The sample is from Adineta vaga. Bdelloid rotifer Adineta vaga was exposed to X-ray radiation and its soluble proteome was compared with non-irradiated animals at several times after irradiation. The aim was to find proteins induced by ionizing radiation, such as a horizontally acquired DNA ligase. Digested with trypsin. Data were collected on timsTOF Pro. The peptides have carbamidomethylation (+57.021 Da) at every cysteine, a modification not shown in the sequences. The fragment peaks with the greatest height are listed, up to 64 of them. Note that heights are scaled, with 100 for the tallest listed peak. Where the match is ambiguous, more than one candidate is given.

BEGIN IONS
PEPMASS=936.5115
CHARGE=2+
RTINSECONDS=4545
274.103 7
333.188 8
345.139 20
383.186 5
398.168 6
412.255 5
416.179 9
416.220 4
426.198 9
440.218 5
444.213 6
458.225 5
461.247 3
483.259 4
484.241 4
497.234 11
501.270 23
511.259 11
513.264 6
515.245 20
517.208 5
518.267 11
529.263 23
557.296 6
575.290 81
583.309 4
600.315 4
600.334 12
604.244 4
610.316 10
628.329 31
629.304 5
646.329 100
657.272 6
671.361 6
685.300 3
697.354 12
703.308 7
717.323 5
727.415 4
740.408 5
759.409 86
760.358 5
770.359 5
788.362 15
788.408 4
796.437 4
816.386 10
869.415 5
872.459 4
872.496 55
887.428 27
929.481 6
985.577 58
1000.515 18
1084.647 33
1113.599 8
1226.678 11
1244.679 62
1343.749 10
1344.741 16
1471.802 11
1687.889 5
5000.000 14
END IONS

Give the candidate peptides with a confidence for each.
AISEGAVCVLLLAGGQGTR - high

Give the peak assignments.
333.188 -> y3, 461.247 -> y4, 518.267 -> y5, 575.290 -> y6, 646.329 -> y7, 759.409 -> y8, 872.496 -> y9, 985.577 -> y10, 1084.647 -> y11, 1244.679 -> y12, 1343.749 -> y13, 1471.802 -> y15, 1687.889 -> y17, 458.225 -> b5, 529.263 -> b6, 628.329 -> b7, 788.362 -> b8, 887.428 -> b9, 1000.515 -> b10, 1113.599 -> b11, 1226.678 -> b12, 629.304 -> y7-NH3, 440.218 -> b5-H2O, 610.316 -> b7-H2O, 869.415 -> b9-H2O, 501.270 -> a6, 600.334 -> a7, 274.103 -> int(SEG), 345.139 -> int(SEGA), 1344.741 -> y13 13C

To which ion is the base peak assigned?
The peak at m/z 646.329 is y7: the last 7 residues (AGGQGTR), charge 1+.